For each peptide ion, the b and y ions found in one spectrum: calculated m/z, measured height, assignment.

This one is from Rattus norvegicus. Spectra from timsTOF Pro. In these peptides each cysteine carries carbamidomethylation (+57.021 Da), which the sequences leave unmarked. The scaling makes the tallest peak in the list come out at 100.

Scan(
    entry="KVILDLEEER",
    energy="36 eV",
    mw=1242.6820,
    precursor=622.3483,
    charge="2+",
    ions=[(228.1707, 82, "b2"), (341.2547, 89, "b3"), (433.2041, 94, "y3"), (454.3388, 100, "b4"), (562.2467, 67, "y4"), (569.3657, 63, "b5"), (675.3308, 47, "y5"), (790.3577, 58, "y6"), (903.4418, 57, "y7"), (940.5350, 59, "b8"), (1016.5259, 67, "y8"), (1115.5942, 66, "y9")]
)

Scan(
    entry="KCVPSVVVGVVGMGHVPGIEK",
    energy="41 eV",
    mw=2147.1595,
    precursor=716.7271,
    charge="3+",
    ions=[(289.1329, 82, "b2"), (388.2013, 69, "b3"), (446.2609, 39, "y4"), (485.2541, 65, "b4"), (512.7659, 85, "y10++"), (543.3137, 87, "y5"), (572.2861, 24, "b5"), (642.3821, 76, "y6"), (671.3545, 87, "b6"), (770.4229, 57, "b7"), (779.4410, 63, "y7"), (832.4636, 70, "y17++"), (836.4625, 13, "y8"), (869.4913, 96, "b8"), (880.4709, 88, "b18++"), (880.9900, 100, "y18++"), (926.5128, 68, "b9"), (1010.5396, 61, "y20++"), (1024.5244, 29, "y10"), (1025.5812, 49, "b10"), (1123.5929, 44, "y11"), (1222.6613, 57, "y12"), (1279.6827, 10, "y13")]
)

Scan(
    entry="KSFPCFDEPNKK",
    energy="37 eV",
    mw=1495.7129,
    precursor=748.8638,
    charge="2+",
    ions=[(363.2027, 46, "b3"), (460.2554, 43, "b4"), (486.3035, 68, "y4"), (615.3461, 49, "y5"), (730.3730, 100, "y6"), (877.4414, 84, "y7"), (882.3815, 60, "b7"), (1011.4241, 49, "b8"), (1037.4720, 30, "y8"), (1134.5248, 34, "y9"), (1368.6252, 46, "y11")]
)

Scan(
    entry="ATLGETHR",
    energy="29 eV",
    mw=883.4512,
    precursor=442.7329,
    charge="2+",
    ions=[(312.1779, 20, "y2"), (413.2256, 58, "y3"), (542.2681, 19, "y4"), (599.2896, 100, "y5"), (710.3468, 11, "b7"), (712.3737, 36, "y6"), (813.4213, 10, "y7")]
)

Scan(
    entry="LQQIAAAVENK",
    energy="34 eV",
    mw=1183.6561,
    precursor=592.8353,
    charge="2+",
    ions=[(242.1499, 27, "b2"), (261.1557, 25, "y2"), (370.2085, 23, "b3"), (390.1983, 37, "y3"), (560.3038, 18, "y5"), (631.3409, 29, "y6"), (702.3781, 100, "y7"), (815.4622, 20, "y8"), (943.5208, 46, "y9")]
)

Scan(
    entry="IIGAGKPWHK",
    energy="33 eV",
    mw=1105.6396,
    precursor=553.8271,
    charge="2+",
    ions=[(227.1754, 12, "b2"), (284.1717, 16, "y2"), (284.1969, 13, "b3"), (355.2340, 9, "b4"), (412.2554, 4, "b5"), (470.2510, 13, "y3"), (540.3504, 5, "b6"), (567.3038, 36, "y4"), (695.3987, 5, "y5"), (752.4202, 15, "y6"), (823.4573, 7, "y7"), (823.4825, 6, "b8"), (880.4788, 100, "y8"), (960.5414, 5, "b9"), (993.5629, 7, "y9")]
)

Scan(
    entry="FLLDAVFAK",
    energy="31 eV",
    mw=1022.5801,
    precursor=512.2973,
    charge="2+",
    ions=[(365.2183, 15, "y3"), (374.2438, 61, "b3"), (464.2867, 12, "y4"), (535.3239, 37, "y5"), (650.3508, 69, "y6"), (659.3763, 36, "b6"), (763.4349, 100, "y7"), (876.5189, 39, "y8")]
)

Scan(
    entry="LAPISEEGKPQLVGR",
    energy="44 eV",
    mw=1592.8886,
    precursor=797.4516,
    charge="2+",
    ions=[(611.3399, 52, "b6"), (669.4042, 100, "y6"), (740.3825, 56, "b7"), (797.4039, 87, "b8"), (797.4992, 55, "y7"), (854.5207, 62, "y8"), (983.5632, 62, "y9"), (1112.6058, 11, "y10"), (1199.6378, 47, "y11")]
)

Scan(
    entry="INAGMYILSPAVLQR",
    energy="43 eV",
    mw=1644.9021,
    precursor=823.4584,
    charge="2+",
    ions=[(228.1343, 15, "b2"), (299.1714, 30, "b3"), (356.1928, 19, "b4"), (416.2616, 45, "y3"), (487.2333, 16, "b5"), (586.3671, 19, "y5"), (650.2966, 33, "b6"), (683.4199, 62, "y6"), (763.3807, 25, "b7"), (770.4519, 100, "y7"), (876.4648, 10, "b8"), (883.5359, 29, "y8"), (996.6201, 36, "y9"), (1159.6833, 15, "y10"), (1290.7239, 14, "y11"), (1347.7454, 15, "y12"), (1418.7825, 12, "y13")]
)